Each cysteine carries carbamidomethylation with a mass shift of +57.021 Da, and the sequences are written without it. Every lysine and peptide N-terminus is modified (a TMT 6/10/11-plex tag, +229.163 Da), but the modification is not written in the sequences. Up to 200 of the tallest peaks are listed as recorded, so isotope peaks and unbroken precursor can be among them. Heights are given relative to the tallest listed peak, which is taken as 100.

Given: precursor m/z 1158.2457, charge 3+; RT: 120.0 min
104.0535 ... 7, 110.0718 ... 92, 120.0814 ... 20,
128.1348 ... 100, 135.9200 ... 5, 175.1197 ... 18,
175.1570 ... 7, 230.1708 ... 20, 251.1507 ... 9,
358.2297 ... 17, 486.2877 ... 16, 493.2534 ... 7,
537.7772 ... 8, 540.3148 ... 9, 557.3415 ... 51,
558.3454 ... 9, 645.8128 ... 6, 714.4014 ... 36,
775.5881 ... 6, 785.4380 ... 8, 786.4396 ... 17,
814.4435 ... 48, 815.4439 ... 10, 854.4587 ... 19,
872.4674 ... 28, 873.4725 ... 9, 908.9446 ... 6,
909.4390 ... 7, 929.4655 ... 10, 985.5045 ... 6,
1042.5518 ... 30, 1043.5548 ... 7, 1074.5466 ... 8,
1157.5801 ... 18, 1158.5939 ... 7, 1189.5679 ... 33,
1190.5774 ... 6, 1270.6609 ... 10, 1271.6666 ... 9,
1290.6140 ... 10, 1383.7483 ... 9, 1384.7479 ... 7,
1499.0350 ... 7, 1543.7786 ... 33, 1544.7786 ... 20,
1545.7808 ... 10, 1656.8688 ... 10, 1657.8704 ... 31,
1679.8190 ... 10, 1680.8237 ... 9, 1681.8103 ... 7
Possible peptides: {"QQLDASMADTFLEHLCLLDIDQEPITAR": "99%"}
Modified residues: only the fixed ones
Calculated mass: 3471.7217 Da
Error: -1.8 ppm
Source protein: Pyruvate kinase (pklr, Q7SXK3)
Residues: 22-49
Organism: Danio rerio
Assigned peaks:
M immonium: 104.05
H immonium: 110.07
F immonium: 120.08
reporter: 128.13
y1: 175.12
whole tag: 230.17
HL internal: 251.15
b1: 358.23
b2: 486.29
y5-NH3: 540.31
y5: 557.34
y5 M+1: 558.35
b4: 714.40
b5: 785.44
y7: 814.44
y7 M+1: 815.44
b6-H2O: 854.46
b6: 872.47
b6 M+1: 873.47
b14^2+: 908.94
b14^2+ M+1: 909.44
y8: 929.47
b7-H2O: 985.50
y9: 1042.55
y9 M+1: 1043.55
b8: 1074.55
b9: 1189.57
b9 M+1: 1190.58
y11: 1270.66
y11 M+1: 1271.67
b10: 1290.61
y12: 1383.75
y12 M+1: 1384.75
y13: 1543.78
y13 M+1: 1544.78
y13 M+2: 1545.78
y14: 1656.87
b13: 1679.82
b13 M+1: 1680.82

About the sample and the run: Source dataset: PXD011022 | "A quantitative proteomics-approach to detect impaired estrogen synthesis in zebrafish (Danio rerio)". Sample organism: Danio rerio. Tissue homogenized in urea/thiourea/CHAPS/TEAB; TCEP reduction, iodoacetamide alkylation, overnight trypsin digestion; TMT-6plex labelling and pooling; nanoLC gradient 5–95% acetonitrile, data-dependent acquisition on Q Exactive. Conditions of this sample: material: liver; time: 21 days exposure. Protease for the digest: trypsin. Acquisition instrument: Q Exactive.